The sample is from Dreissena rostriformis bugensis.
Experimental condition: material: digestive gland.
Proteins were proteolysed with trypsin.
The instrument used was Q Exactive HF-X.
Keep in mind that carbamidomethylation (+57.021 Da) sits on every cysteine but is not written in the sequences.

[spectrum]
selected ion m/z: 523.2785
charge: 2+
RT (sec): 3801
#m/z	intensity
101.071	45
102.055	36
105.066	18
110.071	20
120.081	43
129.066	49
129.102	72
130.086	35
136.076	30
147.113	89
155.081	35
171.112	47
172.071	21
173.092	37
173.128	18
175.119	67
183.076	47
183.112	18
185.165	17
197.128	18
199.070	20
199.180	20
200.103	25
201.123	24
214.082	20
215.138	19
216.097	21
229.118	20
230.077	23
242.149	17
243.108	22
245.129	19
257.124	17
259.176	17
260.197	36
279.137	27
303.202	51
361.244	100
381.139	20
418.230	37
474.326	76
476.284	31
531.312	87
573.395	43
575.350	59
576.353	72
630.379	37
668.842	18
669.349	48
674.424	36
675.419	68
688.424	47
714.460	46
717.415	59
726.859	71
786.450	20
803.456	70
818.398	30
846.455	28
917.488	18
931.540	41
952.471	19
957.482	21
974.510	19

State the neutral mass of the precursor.
1044.542 Da, where the mass equals 2 times (m/z − 1.00728).

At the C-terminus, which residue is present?
Lysine, K.

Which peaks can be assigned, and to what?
{"y3": 361.244, "y1": 147.113, "y4": 474.326, "y1-H2O": 129.102, "y7": 803.456, "b2": 129.066, "y6": 688.424, "a2": 101.071, "y5": 573.395, "y2": 260.197, "y1-NH3": 130.086, "b3": 243.108, "y9-NH3": 957.482, "y9": 974.510, "y8": 917.488}

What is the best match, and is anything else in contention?
AGNDDVITLK, 0.99

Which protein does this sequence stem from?
DNA sliding clamp PCNA (DPMN_027015, A0A9D4LUG0, Dreissena polymorpha), residues 82 to 91.

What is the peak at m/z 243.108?
What appears at m/z 243.108 is b3, namely the first 3 residues (AGN), charge 1+.